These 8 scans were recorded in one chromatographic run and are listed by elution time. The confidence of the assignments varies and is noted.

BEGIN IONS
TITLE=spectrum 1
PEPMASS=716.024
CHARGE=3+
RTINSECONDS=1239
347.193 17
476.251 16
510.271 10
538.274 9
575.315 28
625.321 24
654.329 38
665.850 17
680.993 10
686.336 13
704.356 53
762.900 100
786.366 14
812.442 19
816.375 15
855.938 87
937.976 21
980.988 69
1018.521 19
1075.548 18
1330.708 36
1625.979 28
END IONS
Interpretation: ANSYSVHGAALGEK[+57.0215]EVEATR - toss-up; ANSYSVHGAALGE[+57.0215]KEVEATR - long shot; ANSYSVH[+57.0215]GAALGEKEVEATR - long shot
Too few site-determining ions to place the modification firmly.
Fragment assignments (first sequence): 476.251 y4, 538.274 y9^2, 575.315 y5, 625.321 y17^3, 654.329 y18^3, 665.850 y12^2, 686.336 y6-18, 704.356 y6, 762.900 y14^2, 786.366 b15^2, 812.442 y15^2, 816.375 b8, 855.938 y16^2, 980.988 y18^2, 1018.521 y8, 1075.548 y9, 1330.708 y12

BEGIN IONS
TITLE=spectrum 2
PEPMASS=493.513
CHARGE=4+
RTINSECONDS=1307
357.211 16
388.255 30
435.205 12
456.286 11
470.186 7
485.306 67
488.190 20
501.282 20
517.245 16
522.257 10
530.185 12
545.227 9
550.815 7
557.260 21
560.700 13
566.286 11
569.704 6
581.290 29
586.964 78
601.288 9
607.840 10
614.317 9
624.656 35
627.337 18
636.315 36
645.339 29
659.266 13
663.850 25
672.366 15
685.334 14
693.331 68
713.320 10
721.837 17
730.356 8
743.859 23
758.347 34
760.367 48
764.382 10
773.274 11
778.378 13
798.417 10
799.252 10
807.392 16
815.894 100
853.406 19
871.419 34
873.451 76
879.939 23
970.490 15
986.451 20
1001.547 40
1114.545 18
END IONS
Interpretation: VIKDEN[+0.9840]GNVKLDC[+57.0215]PAIGK - very likely; VIKDENGN[+0.9840]VKLDC[+57.0215]PAIGK - long shot
Too few site-determining ions to place the modification firmly.
Fragment assignments (first sequence): 357.211 internal-IKD, 388.255 y4, 456.286 b4, 485.306 y5, 501.282 y9^2, 517.245 internal-KLDC[+57.0215], 550.815 y10^2, 586.964 y16^3, 607.840 y11^2, 624.656 y17^3, 627.337 y12-18^2, 645.339 y6, 663.850 b12^2, 685.334 y13-17^2, 743.859 b13^2, 760.367 y7, 807.392 y15-17^2, 815.894 y15^2, 853.406 b8-18, 871.419 b8, 873.451 y8, 879.939 y16^2, 970.490 b9, 1001.547 y9

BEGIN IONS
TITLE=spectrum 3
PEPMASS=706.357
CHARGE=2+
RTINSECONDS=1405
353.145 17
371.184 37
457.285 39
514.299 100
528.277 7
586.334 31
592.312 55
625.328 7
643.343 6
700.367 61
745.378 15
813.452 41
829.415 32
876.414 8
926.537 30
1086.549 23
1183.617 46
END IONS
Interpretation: NNPC[+57.0215]LIGE[+57.0215]PGVGK - toss-up; NNPC[+57.0215]LIGEPGVGK[+57.0215] - long shot
Too few site-determining ions to place the modification firmly.
Fragment assignments (first sequence): 457.285 y5, 592.312 y11^2, 625.328 y6-18, 643.343 y6, 700.367 y7, 813.452 y8, 926.537 y9, 1183.617 y11

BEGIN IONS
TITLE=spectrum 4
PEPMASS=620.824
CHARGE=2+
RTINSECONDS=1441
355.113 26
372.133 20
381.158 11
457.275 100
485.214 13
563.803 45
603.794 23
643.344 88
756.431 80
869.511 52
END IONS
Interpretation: NPC[+57.0215]LIGEPGVGK - very likely
Fragment assignments: 355.113 b3-17, 372.133 b3, 457.275 y5, 485.214 b4, 563.803 y11^2, 643.344 y7, 756.431 y8, 869.511 y9

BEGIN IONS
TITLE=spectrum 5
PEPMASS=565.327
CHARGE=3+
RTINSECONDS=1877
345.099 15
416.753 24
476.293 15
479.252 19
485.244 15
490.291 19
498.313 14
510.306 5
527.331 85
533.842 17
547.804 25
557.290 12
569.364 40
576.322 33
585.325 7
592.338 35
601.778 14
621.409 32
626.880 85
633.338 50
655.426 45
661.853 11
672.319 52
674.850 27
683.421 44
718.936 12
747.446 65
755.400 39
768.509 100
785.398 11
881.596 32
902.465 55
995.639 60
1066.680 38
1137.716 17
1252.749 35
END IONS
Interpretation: AEGAIDAANILKPALAR - near certain
Fragment assignments: 510.306 y5-17, 527.331 y5, 533.842 y10^2, 569.364 y11^2, 626.880 y12^2, 655.426 y6, 683.421 y13^2, 718.936 y14^2, 747.446 y15^2, 768.509 y7, 881.596 y8, 995.639 y9, 1066.680 y10, 1137.716 y11, 1252.749 y12

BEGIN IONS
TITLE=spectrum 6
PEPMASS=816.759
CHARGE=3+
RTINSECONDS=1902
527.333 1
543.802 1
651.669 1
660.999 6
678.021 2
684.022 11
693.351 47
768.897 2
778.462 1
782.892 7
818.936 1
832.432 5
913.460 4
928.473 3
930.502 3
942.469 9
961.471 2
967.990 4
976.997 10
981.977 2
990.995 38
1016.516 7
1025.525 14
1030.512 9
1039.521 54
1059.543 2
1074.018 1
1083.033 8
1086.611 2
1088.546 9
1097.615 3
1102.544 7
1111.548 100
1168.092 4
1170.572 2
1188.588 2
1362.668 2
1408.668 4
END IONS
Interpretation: LIGSPPGYVGYT[+27.9949]EGGQLTEAVRR - long shot
Fragment assignments: 543.802 y10^2, 782.892 y14^2, 832.432 y15^2, 942.469 y17^2, 990.995 y18^2, 1030.512 y19-18^2, 1039.521 y19^2, 1083.033 y20^2, 1086.611 y10, 1102.544 y21-18^2, 1111.548 y21^2, 1168.092 y22^2, 1362.668 b13

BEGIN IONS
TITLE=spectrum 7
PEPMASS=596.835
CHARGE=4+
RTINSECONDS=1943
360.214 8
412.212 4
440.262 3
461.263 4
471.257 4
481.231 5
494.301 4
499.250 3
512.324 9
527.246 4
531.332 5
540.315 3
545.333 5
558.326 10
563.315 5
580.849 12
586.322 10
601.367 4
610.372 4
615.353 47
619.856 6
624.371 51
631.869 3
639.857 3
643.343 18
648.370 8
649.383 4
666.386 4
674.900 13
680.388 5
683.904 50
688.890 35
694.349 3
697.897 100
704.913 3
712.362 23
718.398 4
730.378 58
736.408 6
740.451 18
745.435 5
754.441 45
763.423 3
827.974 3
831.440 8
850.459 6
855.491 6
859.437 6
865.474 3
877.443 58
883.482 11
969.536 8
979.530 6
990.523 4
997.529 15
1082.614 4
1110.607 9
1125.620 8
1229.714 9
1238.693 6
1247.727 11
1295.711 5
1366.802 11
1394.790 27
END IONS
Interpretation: VGLKNPNRPIASFIFS[+27.9949]GPTGVGK - toss-up; VGLKNPNRPIASFIFSGPT[+27.9949]GVGK - long shot
Too few site-determining ions to place the modification firmly.
Fragment assignments (first sequence): 440.262 b8^2, 461.263 y5, 494.301 b5-18, 512.324 b5, 540.315 y6-18, 545.333 b10^2, 558.326 y6, 580.849 b11^2, 615.353 y7, 624.371 b12^2, 649.383 internal-PNRPIA, 688.890 b13-18^2, 697.897 b13^2, 712.362 y8-18, 730.378 y8, 745.435 b14-18^2, 754.441 b14^2, 827.974 b15^2, 831.440 y16^2, 859.437 y9-18, 877.443 y9, 990.523 y10, 1110.607 b22-18^2, 1229.714 b12-18, 1247.727 b12, 1366.802 a13, 1394.790 b13

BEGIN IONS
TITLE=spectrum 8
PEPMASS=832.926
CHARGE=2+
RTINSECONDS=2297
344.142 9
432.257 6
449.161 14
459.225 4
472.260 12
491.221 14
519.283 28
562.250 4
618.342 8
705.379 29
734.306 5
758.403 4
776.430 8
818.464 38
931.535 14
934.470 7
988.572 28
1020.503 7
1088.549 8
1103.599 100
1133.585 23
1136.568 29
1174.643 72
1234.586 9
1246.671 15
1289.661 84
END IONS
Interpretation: FDIDAN[+0.9840]GILSVSAVDK - near certain
Fragment assignments: 491.221 b4, 519.283 y5, 562.250 b5, 618.342 y6, 705.379 y7, 734.306 b7, 818.464 y8, 931.535 y9, 988.572 y10, 1103.599 y11, 1174.643 y12, 1289.661 y13

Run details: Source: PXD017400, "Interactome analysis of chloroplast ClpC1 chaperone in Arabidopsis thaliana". The sample comes from Arabidopsis thaliana. Experimental condition: material: rosette leaf, StrepTactin affinity eluate. The digestion used trypsin. Mass spectrometer used: Q Exactive.